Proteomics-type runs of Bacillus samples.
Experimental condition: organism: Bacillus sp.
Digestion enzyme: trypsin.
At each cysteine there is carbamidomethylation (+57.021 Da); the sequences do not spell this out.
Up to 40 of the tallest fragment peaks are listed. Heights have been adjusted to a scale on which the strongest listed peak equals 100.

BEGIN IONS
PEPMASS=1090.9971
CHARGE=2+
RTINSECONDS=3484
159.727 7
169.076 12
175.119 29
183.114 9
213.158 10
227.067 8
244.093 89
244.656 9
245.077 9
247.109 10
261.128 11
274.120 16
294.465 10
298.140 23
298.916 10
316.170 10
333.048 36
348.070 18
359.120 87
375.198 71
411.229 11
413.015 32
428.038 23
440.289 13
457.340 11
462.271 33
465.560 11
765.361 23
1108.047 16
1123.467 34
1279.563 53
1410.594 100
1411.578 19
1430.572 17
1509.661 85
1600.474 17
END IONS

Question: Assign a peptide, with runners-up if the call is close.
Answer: NEDVTIVMGVNEDQFDAER (confidence 0.99)

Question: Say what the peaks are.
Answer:
175.12 → y1
213.16 → internal IV
227.07 → b2-17
244.09 → b2
245.08 → internal ED
359.12 → b3
375.20 → y3
765.36 → y6
1123.47 → y9
1279.56 → y11
1410.59 → y12
1509.66 → y13

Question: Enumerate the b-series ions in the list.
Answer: b2 and b3.